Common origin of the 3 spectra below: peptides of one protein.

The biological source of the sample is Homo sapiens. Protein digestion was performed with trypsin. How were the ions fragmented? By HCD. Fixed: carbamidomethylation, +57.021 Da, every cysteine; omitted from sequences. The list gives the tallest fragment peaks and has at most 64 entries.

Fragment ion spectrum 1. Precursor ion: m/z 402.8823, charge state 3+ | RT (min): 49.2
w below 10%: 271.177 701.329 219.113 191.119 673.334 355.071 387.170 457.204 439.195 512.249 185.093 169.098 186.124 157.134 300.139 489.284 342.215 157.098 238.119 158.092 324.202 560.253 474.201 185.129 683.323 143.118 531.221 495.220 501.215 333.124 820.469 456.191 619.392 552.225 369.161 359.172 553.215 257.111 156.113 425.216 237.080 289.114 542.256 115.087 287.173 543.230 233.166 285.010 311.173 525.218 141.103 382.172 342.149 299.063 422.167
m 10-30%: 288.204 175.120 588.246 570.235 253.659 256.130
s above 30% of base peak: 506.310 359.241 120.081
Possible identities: {"SPAMSGGIFAIR": 0.99}
Annotated peaks:
120.08: F immonium
141.10: PA-28 internal
157.10: a2
157.13: AI-28 internal
158.09: y1-17
169.10: PA internal
175.12: y1
185.09: b2
185.13: AI internal
191.12: FA-28 internal
219.11: FA internal
238.12: b3-18
253.66: y4^2
256.13: b3
271.18: y2-17
288.20: y2
300.14: PAM internal
333.12: MSGG internal
342.22: y3-17
359.24: y3
369.16: b4-18
387.17: b4
456.19: b5-18
474.20: b5
489.28: y4-17
501.22: PAMSGG internal
506.31: y4
531.22: b6
560.25: a7
570.24: b7-18
588.25: b7
619.39: y5
673.33: a8
683.32: b8-18
701.33: b8
820.47: y8

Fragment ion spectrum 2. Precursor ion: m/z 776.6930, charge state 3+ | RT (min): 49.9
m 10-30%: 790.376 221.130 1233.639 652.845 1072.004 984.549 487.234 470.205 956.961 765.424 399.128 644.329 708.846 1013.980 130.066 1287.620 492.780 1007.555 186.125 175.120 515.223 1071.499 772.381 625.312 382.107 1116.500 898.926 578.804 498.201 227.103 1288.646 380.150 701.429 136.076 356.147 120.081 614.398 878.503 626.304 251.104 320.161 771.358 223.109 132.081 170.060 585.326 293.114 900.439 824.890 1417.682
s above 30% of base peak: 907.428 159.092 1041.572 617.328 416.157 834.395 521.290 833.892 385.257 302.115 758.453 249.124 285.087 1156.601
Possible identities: {"WDNVFSYEMDGPEGSTKPIR": 0.99}
Annotated peaks:
120.08: F immonium
136.08: Y immonium
159.09: W immonium
175.12: y1
223.11: SY-28 internal
227.10: PE internal
251.10: SY internal
293.11: YE internal
302.12: b2
385.26: y3
399.13: b3-17
416.16: b3
487.23: a4
492.78: y9^2
498.20: b4-17
515.22: b4
521.29: y10^2
578.80: y11^2
614.40: y5
644.33: y12^2
701.43: y6
708.85: y13^2
758.45: y7
790.38: y14^2
824.89: y15-18^2
833.89: y15^2
834.40: y15^2+i
907.43: y16^2
956.96: y17^2
984.55: y9
1013.98: y18^2
1041.57: y10
1071.50: y19^2
1072.00: y19^2+i
1156.60: y11

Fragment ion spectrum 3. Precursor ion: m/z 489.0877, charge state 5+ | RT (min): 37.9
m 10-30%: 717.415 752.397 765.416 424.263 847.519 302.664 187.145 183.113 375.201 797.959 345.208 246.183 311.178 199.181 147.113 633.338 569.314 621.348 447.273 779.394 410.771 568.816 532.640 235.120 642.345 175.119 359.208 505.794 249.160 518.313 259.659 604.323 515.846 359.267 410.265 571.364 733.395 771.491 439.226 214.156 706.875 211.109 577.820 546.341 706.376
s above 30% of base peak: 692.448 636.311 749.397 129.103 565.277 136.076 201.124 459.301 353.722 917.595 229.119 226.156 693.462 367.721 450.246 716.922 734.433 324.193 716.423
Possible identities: {"KVHQQIIYGSEQIPKPHVIVK": 0.99}
Annotated peaks:
129.10: y1-18
136.08: Y immonium
147.11: y1
226.16: PK internal
235.12: PH internal
246.18: y2
302.66: b5-17^2
311.18: b5^2
359.21: b6-17^2
359.27: y3
367.72: b6^2
410.77: y7^2
424.26: b7^2
447.27: PHVI internal
459.30: y8^2
505.79: b8^2
515.85: y9^2
546.34: PHVIV internal
568.82: b10-18^2
569.31: b10-17^2
571.36: y10-17^2
577.82: b10^2
604.32: b5-17
621.35: b5
633.34: b11-18^2
642.35: b11^2
692.45: y6
706.38: b12^2
706.88: b12^2+i
716.42: y13^2
716.92: y13^2+i
717.42: b6-17
734.43: b6
797.96: y14^2
847.52: b7
917.60: y8

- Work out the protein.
  Inactive polypeptide N-acetylgalactosaminyltransferase-like protein 5 (GALNTL5, Q7Z4T8).

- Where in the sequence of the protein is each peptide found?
  KVHQQIIYGSEQIPKPHVIVK (51-71), WDNVFSYEMDGPEGSTKPIR (284-303), SPAMSGGIFAIR (304-315).

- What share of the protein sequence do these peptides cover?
  In residues: 53 of 443, or 12%.